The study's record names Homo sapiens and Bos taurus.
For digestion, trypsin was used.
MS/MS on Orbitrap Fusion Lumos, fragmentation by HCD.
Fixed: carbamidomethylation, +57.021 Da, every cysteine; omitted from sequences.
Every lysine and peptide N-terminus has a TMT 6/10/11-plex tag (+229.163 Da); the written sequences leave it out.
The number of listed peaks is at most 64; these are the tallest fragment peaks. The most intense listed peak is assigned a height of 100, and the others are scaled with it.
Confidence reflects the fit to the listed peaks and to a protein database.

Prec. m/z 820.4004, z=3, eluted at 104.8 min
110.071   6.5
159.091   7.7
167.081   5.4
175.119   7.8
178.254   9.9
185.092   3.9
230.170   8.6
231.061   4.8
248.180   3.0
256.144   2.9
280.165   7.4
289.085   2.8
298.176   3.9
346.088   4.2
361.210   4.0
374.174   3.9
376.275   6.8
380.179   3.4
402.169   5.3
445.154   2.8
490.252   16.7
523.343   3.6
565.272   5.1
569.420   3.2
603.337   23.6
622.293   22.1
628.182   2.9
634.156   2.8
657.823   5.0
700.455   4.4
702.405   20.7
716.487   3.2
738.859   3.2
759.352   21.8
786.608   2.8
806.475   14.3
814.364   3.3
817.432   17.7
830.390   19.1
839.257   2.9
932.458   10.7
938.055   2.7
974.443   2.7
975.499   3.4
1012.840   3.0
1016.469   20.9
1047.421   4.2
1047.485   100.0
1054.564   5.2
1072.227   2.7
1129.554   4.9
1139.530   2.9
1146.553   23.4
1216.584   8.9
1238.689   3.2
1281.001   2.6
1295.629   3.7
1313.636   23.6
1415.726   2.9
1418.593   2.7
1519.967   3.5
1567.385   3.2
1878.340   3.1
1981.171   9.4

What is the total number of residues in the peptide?
It has 19 residues.

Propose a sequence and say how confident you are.
1) MEIVDDDVPSLWAHGFQDR (99%)

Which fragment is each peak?
b_7 at 1047.49; y_11 at 1313.64; b_3 at 603.34; b_8 at 1146.55; y_5 at 622.29; y_6 at 759.35; y_8 at 1016.47; b_4 at 702.41; y_7 at 830.39; b_5 at 817.43; b_2 at 490.25; b_6 at 932.46; y_10 at 1216.58; cleaved tag at 230.17; y_1 at 175.12; imm(W) at 159.09; internal PSL-H2O at 280.17; imm(H) at 110.07; internal PS-H2O at 167.08; y_4 at 565.27; y_9 at 1129.55; internal DD at 231.06; internal DDD at 346.09; b_1 at 361.21; internal PS at 185.09; internal PSL at 298.18; y_11-H2O at 1295.63; y_6 2+ at 380.18; internal VDDD at 445.15